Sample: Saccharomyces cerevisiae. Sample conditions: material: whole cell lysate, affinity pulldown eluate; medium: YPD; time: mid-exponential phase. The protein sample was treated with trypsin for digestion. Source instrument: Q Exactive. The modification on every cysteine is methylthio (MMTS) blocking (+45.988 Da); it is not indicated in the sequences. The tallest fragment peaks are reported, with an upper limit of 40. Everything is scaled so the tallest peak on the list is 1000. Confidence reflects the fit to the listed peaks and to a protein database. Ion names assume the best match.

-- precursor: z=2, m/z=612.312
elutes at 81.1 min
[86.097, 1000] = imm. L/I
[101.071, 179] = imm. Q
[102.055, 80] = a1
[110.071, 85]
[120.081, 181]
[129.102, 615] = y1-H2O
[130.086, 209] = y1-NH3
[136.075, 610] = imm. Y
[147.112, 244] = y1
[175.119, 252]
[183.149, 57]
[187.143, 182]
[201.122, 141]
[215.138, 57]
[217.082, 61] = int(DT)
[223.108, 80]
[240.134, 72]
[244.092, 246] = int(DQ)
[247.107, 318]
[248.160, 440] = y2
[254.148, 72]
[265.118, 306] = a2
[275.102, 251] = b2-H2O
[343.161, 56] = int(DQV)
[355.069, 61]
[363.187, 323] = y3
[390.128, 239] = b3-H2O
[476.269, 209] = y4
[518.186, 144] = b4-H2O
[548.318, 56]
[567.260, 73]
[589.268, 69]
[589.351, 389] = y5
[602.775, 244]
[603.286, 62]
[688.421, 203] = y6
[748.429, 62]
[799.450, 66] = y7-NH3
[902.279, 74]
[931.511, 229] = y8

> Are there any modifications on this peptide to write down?
No reportable modification.

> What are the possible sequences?
EYDQVLIDTK
Est. probability: 0.99
Competing matches: none

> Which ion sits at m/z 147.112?
That peak, m/z 147.112, is y1: the last residue (K), charge 1+.